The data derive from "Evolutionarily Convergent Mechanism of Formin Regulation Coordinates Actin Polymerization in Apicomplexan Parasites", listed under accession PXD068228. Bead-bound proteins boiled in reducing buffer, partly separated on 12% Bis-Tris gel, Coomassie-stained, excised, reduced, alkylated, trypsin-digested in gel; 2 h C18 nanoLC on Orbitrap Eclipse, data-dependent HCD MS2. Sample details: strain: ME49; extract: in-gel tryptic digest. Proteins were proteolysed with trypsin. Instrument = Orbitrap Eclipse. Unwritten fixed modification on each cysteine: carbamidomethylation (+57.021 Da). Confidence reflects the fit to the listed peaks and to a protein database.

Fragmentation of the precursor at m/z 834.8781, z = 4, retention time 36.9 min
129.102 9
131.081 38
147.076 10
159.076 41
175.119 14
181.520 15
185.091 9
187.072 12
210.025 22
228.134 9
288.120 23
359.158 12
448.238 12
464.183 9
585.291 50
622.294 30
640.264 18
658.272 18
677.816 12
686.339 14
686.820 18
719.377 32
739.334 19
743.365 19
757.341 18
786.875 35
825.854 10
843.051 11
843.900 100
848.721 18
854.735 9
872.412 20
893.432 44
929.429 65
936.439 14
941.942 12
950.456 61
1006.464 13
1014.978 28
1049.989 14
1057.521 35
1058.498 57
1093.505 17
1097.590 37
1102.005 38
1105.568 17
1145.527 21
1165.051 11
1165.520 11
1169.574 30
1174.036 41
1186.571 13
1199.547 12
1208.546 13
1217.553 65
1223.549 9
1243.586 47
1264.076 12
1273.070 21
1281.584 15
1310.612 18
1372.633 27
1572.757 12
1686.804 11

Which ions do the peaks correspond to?
175.12 y1+, 448.24 y3+, 585.29 y4+, 686.34 y5+, 872.41 y7+, 929.43 y8+, 1057.52 y9+, 1186.57 y10+, 1243.59 y11+, 622.29 y11++, 1372.63 y12+, 686.82 y12++, 743.37 y13++, 1572.76 y14+, 786.88 y14++, 1686.80 y15+, 843.90 y15++, 893.43 y16++, 950.46 y17++, 1014.98 y18++, 1058.50 y19++, 1102.01 y20++, 1145.53 y21++, 1174.04 y22++, 1217.55 y23++, 1281.58 y24++, 854.74 y24+++, 159.08 b2+, 288.12 b3+, 677.82 y12-H2O++, 941.94 y17-NH3++, 1006.46 y18-NH3++, 1049.99 y19-NH3++, 1093.51 y20-NH3++, 1165.52 y22-NH3++, 1208.55 y23-H2O++, 1273.07 y24-NH3++, 658.27 b7-H2O+, 757.34 b8-H2O+, 131.08 a2+, 187.07 EG internal, 228.13 VQ internal

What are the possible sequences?
SAEGETTVQSGSSSENVNSLEGEKGGETHCLR
Certainty: 0.99

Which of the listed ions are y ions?
y1, y3, y4, y5, y7, y8, y9, y10, y11, y12, y13, y14, y15, y16, y17, y18, y19, y20, y21, y22, y23 and y24.